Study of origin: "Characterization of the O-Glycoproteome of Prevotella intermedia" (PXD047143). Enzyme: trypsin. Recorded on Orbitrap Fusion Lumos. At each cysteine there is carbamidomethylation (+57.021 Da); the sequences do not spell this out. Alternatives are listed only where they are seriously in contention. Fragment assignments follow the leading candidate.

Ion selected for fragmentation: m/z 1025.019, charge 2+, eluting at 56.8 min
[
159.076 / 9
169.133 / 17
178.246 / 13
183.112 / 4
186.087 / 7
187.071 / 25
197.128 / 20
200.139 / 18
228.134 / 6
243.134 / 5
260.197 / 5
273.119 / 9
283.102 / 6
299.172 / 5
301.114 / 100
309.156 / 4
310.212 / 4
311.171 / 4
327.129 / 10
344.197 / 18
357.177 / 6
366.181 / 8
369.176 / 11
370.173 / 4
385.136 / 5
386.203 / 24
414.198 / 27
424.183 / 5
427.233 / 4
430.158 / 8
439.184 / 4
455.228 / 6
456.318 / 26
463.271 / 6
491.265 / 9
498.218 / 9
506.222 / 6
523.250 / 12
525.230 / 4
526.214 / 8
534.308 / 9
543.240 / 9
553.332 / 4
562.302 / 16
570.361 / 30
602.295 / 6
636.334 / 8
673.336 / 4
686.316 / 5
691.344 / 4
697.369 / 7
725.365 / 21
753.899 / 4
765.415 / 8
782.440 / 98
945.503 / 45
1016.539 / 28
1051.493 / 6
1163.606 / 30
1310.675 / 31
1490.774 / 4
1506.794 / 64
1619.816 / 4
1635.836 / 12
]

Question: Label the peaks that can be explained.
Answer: y2 +LK = 260.197 | y4 +PV = 456.318 | y5 +N = 570.361 | y7 +PD = 782.440 | y8 +Y = 945.503 | y9 +A = 1016.539 | y10 +F = 1163.606 | y11 +F = 1310.675 | y13 +PV = 1506.794 | y13++ = 753.899 | y14 +E = 1635.836 | b2 +DA = 187.071 | b3 +N = 301.114 | b4 +I = 414.198 | b5 +E = 543.240 | y5-NH3 = 553.332 | y7-NH3 = 765.415 | b3-H2O = 283.102 | b5-H2O = 525.230 | b5-NH3 = 526.214 | a2 = 159.076 | a3 = 273.119 | a4 = 386.203 | internal PV-CO = 169.133 | internal AN = 186.087 | internal PV = 197.128 | internal NI-CO = 200.139 | internal NI = 228.134 | internal IE = 243.134 | internal ANI = 299.172 | internal PVL = 310.212 | internal NPV = 311.171 | internal PDN = 327.129 | internal PVF = 344.197 | internal NIE = 357.177 | internal FFA = 366.181 | internal PDNP = 424.183 | internal PVFF = 491.265 | internal PDNPV = 523.250 | internal PVFFA = 562.302 | internal PDNPVL = 636.334 | internal PVFFAY = 725.365

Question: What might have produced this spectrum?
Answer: DANIEPVFFAYPDNPVLK, probability 99%

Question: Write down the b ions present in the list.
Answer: b2, b3, b4 and b5.

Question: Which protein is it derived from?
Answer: DUF1015 domain-containing protein (CTM62_02790, A0A2D3L5B7), residues 141 to 158; it is shared, with other genes numbering 8.

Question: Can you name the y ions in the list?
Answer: y2, y4, y5, y7, y8, y9, y10, y11, y13 and y14.

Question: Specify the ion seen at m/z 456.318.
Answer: mz=456.318; ion=y4; description=the last 4 residues (PVLK), charge 1+